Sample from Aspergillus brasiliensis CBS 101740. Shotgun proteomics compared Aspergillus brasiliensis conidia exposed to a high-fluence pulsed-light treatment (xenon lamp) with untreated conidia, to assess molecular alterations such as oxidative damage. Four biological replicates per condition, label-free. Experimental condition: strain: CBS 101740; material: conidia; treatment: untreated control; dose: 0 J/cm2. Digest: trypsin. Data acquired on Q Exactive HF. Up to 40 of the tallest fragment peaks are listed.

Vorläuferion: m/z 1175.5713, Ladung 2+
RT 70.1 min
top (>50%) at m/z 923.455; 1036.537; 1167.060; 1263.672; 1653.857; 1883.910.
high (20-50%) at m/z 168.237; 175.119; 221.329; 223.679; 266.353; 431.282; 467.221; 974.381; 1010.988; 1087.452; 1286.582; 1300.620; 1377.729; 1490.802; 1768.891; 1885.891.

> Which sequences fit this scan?
ESLHDDYNLNIITQTTSMVR, 99%

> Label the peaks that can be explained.
175.119 -> y1; 923.455 -> y8; 1036.537 -> y9; 1263.672 -> y11; 1490.802 -> y13; 1653.857 -> y14; 1768.891 -> y15; 1883.910 -> y16; 1010.988 -> y17^2+; 467.221 -> b4; 974.381 -> b8; 1087.452 -> b9; 1167.060 -> precursor-NH3^2+

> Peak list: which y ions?
y1, y8, y9, y11, y13, y14, y15, y16 and y17.

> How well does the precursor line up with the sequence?
Error in ppm: +0.4 (calculated m/z 1175.5708).